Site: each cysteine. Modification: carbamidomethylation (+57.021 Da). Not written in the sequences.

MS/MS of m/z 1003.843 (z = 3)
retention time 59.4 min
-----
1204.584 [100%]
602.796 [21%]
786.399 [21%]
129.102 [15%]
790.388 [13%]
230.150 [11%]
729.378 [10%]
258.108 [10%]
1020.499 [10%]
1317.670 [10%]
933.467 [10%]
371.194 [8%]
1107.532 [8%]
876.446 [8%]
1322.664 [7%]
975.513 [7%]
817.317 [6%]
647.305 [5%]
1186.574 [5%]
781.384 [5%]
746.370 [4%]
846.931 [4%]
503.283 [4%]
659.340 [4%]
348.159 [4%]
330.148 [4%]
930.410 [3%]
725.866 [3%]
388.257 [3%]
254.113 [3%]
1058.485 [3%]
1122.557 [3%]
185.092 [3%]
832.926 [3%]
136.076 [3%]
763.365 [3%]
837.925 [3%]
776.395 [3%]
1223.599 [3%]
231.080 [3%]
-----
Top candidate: TKPDGTYIVM[+15.9949]TVQELLPSSFGPEDLQK
Confidence in the match: 0.99
Not ruled out: none
Modifications: oxidation on M10; Formula: C134H213N31O45S; Share of listed intensity explained: 92%; Protein's organism: Homo sapiens; Precursor neutral mass: 3008.507 Da
Marked peaks: 129.102 y1-H2O, 136.076 imm. Y, 185.092 int PS, 230.150 b2, 258.108 int QE, 330.148 int VM[+15.9949]T-H2O, 348.159 int VM[+15.9949]T, 371.194 int QEL, 388.257 y3, 503.283 y4, 602.796 y11^2, 647.305 int PDGTYI, 659.340 y12^2, 725.866 b13^2, 729.378 y6, 763.365 b7, 781.384 b14-H2O^2, 786.399 y7, 790.388 b14^2, 837.925 b15-H2O^2, 846.931 b15^2, 876.446 b8, 933.467 y8, 975.513 b9, 1020.499 y9, 1107.532 y10, 1122.557 b10, 1186.574 y11-H2O, 1204.584 y11, 1223.599 b11, 1317.670 y12, 1322.664 b12

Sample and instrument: The sample was obtained from Homo sapiens. Fragmentation technique: HCD.